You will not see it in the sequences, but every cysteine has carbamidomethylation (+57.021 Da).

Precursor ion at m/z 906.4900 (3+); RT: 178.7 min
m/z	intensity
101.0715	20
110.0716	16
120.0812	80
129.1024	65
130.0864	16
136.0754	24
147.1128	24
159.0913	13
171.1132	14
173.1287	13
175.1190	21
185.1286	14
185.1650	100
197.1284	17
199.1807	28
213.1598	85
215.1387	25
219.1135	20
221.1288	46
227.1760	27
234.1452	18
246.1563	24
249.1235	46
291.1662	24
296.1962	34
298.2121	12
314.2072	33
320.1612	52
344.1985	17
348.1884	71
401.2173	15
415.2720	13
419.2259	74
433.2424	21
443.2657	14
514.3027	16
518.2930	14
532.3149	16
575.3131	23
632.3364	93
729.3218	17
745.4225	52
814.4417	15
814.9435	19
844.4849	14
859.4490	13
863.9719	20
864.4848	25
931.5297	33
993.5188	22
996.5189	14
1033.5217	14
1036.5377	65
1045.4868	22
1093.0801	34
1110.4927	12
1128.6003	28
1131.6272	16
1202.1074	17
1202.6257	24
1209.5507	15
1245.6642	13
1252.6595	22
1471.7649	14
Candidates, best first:
- VLTFALSEEVRPQDTVSVIGGVAGGSK as its M+1 isotope - probable
PTMs: none; Molecular formula: C119H198N32O40; Explained intensity: 79%; From protein: Puromycin-sensitive aminopeptidase (NPEPPS, P55786); Observed mass: 2716.448 Da (M+1 peak)
Fragment assignments:
101.0715 → imm Q
120.0812 → imm F
129.1024 → y1-H2O
130.0864 → y1-NH3
147.1128 → y1
171.1132 → int(IG)
185.1286 → int(AL)
185.1650 → a2
197.1284 → int(LT-H2O)
213.1598 → b2
215.1387 → int(LT)
219.1135 → int(FA)
221.1288 → int(TF-CO)
234.1452 → y2
249.1235 → int(TF)
291.1662 → y3
296.1962 → b3-H2O
314.2072 → b3
320.1612 → int(TFA)
348.1884 → y4
401.2173 → y5-H2O
419.2259 → y5
433.2424 → int(LTFA)
443.2657 → b4-H2O
514.3027 → b5-H2O
518.2930 → y6
532.3149 → b5
575.3131 → y7
632.3364 → y8
745.4225 → y9
814.4417 → y17++
814.9435 → y17++ M+1
844.4849 → y10
863.9719 → y18++
931.5297 → y11
1036.5377 → y21++
1093.0801 → y22++
1128.6003 → y23++
1131.6272 → y13
1202.1074 → y24++
1245.6642 → b11
1252.6595 → y25++
1471.7649 → y16

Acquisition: The sample was obtained from Homo sapiens. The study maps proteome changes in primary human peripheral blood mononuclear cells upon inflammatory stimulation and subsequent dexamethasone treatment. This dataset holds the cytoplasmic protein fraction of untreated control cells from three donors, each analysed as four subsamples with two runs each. Sample details: material: peripheral blood mononuclear cells; treatment: untreated control; extract: cytoplasmic proteins; method: LC-MS/MS, Q Exactive. Proteins were proteolysed with trypsin. MS2 fragmentation method: HCD.